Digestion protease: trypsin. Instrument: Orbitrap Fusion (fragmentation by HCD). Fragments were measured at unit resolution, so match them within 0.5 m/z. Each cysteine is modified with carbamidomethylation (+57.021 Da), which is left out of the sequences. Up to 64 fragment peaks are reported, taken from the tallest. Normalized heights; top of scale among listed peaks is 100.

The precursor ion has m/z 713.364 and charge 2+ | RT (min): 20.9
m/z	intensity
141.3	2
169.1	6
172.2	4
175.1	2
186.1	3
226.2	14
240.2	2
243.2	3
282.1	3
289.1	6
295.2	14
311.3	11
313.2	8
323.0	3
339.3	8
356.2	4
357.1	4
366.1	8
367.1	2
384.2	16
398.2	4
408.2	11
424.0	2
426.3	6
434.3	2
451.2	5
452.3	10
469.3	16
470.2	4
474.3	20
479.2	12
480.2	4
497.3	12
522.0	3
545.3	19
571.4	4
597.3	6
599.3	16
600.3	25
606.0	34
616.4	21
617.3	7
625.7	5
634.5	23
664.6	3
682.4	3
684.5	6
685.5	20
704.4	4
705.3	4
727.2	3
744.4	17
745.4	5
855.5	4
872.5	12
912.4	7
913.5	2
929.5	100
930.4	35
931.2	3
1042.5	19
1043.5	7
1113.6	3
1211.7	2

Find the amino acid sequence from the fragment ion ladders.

At charge 2+, a precursor m/z of 713.364 gives a neutral mass of 1424.713 Da.

y ions read from the C-terminal end; the starting point is water plus a proton (19.018):
y1 175.1: +156.1 = R
y2 289.1: +114.0 = N
y4 474.3: +185.2 = possibly A + N, or G + K/Q (order not shown)
y5 545.3: +71.0 = A
y6 616.4: +71.1 = A
y7 744.4: +128.0 = K/Q
y8 872.5: +128.1 = K/Q
y9 929.5: +57.0 = G
y10 1042.5: +113.0 = L/I
y11 1113.6: +71.1 = A
End of the y ladder to MH+: 312.1 = a mass that would fit R + R

The b series is read from the N-terminus and starts from a proton (1.007):
b ion 313.2: +312.2 = a mass that would fit R + R
b ion 384.2: +71.0 = A
b ion 497.3: +113.1 = L/I
b ion 682.4: +185.1 = possibly A + N, or G + K/Q (order not shown)

That gives [312.2]ALG(K/Q)(K/Q)AA[185.2]NR; these steps do not settle the rest. Leu and Ile weigh the same, so both are written L.

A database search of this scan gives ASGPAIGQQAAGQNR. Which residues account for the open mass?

312.2: ASGP, 312.143 by calculation
185.2: GQ, 185.080 by calculation
The peptide's calculated mass is 1424.712 Da.

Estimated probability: 99%
Assignments: 175.1 [y1], 289.1 [y2], 295.2 [b4-H2O], 313.2 [b4], 356.2 [a5], 366.1 [b5-H2O], 367.1 [b5-H2O isotope], 384.2 [b5], 469.3 [a6], 474.3 [y4], 479.2 [b6-H2O], 480.2 [b6-H2O isotope], 497.3 [b6], 545.3 [y5], 599.3 [y6-NH3], 606.0 [y12++], 616.4 [y6], 617.3 [y6 isotope], 634.5 [y13++], 682.4 [b8], 704.4 [prec-H2O++], 744.4 [y7], 745.4 [y7 isotope], 855.5 [y8-NH3], 872.5 [y8], 912.4 [y9-NH3], 913.5 [y9-NH3 isotope], 929.5 [y9], 930.4 [y9 isotope], 1042.5 [y10], 1043.5 [y10 isotope], 1113.6 [y11]